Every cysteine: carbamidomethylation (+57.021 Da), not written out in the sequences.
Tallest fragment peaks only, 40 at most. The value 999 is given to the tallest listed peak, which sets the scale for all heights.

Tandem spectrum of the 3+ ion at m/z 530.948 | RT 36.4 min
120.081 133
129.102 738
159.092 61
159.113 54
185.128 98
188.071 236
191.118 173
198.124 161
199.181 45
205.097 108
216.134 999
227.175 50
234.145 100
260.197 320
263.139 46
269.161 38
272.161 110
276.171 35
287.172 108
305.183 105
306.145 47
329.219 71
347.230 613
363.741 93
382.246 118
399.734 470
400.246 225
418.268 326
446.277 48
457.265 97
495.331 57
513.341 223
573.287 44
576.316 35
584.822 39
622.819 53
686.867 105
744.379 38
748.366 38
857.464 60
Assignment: AFKVKDGPGGKEATW (90%)
Modified residues: none
Calculated monoisotopic mass: 1589.8202 Da
Bond coverage: 6 of 14
Protein: Sterol carrier protein 2 (SCP2, P22307)
Protein positions: 460-474
Protein's organism: Homo sapiens
Order not fixed by the main ion series: A1-F2, K5-P8, G9-A13
Peak labels: a2 at 191.118, imm F at 120.081, y1 at 205.097, y13^2+ at 686.867, imm W at 159.092, y12^2+ at 622.819, b4 at 446.277, y2 at 306.145, y11^2+ at 573.287, y7 at 748.366

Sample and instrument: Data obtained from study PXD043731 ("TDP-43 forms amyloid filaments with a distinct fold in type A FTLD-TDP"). Taxonomy: Homo sapiens. The digestion used chymotrypsin. Which instrument and fragmentation? Orbitrap Eclipse and HCD.